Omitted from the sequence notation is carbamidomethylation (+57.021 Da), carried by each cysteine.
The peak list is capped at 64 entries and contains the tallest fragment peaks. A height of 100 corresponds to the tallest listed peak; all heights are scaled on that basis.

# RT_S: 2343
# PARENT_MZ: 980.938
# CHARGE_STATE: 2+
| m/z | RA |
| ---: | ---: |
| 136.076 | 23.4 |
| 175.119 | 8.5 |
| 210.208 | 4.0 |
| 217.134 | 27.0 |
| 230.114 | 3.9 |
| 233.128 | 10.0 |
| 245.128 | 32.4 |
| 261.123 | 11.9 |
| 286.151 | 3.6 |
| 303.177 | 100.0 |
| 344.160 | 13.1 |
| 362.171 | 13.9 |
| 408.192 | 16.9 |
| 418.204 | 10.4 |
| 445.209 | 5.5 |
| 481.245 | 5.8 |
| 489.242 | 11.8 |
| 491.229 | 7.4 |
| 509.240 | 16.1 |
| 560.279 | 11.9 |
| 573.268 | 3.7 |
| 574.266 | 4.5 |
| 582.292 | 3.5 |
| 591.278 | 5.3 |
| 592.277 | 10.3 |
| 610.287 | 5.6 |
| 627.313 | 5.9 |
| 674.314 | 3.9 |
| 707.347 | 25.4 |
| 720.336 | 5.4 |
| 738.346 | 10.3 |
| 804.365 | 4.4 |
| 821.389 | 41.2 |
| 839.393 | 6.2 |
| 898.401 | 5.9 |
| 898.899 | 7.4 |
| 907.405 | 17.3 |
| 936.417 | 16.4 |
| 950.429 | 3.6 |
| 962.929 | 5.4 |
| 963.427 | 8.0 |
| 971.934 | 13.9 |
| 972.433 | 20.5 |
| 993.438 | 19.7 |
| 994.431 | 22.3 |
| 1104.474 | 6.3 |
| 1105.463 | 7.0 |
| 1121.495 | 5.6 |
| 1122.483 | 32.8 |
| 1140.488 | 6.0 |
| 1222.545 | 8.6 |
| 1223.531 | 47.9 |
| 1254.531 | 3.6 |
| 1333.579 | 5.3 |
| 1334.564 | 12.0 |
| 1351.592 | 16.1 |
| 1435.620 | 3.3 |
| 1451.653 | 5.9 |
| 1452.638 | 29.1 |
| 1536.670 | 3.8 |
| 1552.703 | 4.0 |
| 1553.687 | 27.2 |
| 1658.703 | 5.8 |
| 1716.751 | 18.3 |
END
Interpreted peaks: 175.119 y1, 303.177 y2, 418.204 y3, 489.242 y4, 560.279 y5, 707.347 y6, 821.389 y7, 936.417 y8, 993.438 y9, 1122.483 y10, 1223.531 y11, 1351.592 y12, 1452.638 y13, 1553.687 y14, 1716.751 y15, 907.405 y16++, 245.128 b2, 408.192 b3, 509.240 b4, 610.287 b5, 738.346 b6, 839.393 b7, 1140.488 b10, 1254.531 b11, 1658.703 b15, 286.151 y2-NH3, 804.365 y7-NH3, 1104.474 y10-H2O, 1105.463 y10-NH3, 1333.579 y12-H2O, 1334.564 y12-NH3, 1435.620 y13-NH3, 1536.670 y14-NH3, 898.401 y16-H2O++, 491.229 b4-H2O, 592.277 b5-H2O, 720.336 b6-H2O, 950.429 b8-H2O, 217.134 a2, 481.245 a4, 582.292 a5, 971.934 prec-H2O++, 972.433 prec-NH3++, 230.114 int(TQ), 233.128 int(PY-CO), 261.123 int(PY), 344.160 int(PYT-H2O), 362.171 int(PYT), 591.278 int(PYTTQ), 136.076 imm Y, 898.899 y16-H2O++ 13C
Call: FPYTTQTQ(deam)GN(deam)NFAADQR
Confidence in the match: 98%
Formula: C85H121N23O31; Share of listed intensity explained: 90%; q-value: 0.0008; Residues whose order the peaks leave open: none

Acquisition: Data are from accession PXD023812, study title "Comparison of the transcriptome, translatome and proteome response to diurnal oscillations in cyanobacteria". The sample under study is from Synechocystis sp. PCC 6803 substr. GT-I. Sample conditions: strain: PCC 6803 substrain GT-I; material: cells; medium: BG-11; setting: turbidostat photobioreactor, artificial day-night light regime, 7% CO2. The enzyme used for digestion was trypsin. Mass spectrometer Q Exactive HF, fragmentation HCD.